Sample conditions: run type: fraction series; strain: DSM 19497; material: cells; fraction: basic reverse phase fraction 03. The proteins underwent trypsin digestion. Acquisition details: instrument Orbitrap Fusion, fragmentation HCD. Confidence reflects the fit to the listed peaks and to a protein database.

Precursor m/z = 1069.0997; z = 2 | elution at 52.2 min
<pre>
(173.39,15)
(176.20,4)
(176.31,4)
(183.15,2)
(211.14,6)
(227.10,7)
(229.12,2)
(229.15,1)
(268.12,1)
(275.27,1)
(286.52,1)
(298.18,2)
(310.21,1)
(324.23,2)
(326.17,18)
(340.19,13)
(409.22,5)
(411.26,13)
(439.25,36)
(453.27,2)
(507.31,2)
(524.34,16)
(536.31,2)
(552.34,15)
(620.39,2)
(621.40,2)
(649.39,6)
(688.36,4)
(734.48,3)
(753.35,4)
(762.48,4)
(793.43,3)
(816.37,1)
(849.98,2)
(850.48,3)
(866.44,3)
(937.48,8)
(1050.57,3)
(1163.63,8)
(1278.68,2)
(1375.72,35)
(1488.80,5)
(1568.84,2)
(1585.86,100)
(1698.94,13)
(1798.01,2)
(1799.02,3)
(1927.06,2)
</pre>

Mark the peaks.
409.22 -> y3, 753.35 -> y6, 866.44 -> y7, 937.48 -> y8, 1163.63 -> y10, 1278.68 -> y11, 1375.72 -> y12, 688.36 -> y12++, 1488.80 -> y13, 1585.86 -> y14, 793.43 -> y14++, 1698.94 -> y15, 849.98 -> y15++, 1798.01 -> y16, 1927.06 -> y17, 211.14 -> b2, 340.19 -> b3, 439.25 -> b4, 552.34 -> b5, 649.39 -> b6, 762.48 -> b7, 1568.84 -> y14-NH3, 183.15 -> a2, 411.26 -> a4, 524.34 -> a5, 621.40 -> a6, 734.48 -> a7, 227.10 -> internal PQ[Deamidated], 229.12 -> internal Q[Deamidated]V, 324.23 -> internal LPL, 326.17 -> internal PQ[Deamidated]V, 536.31 -> internal PQ[Deamidated]VLP, 850.48 -> y15++ isotope

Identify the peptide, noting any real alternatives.
LPQ[Deamidated]VLPLPDLIAIQTDSFR - 99%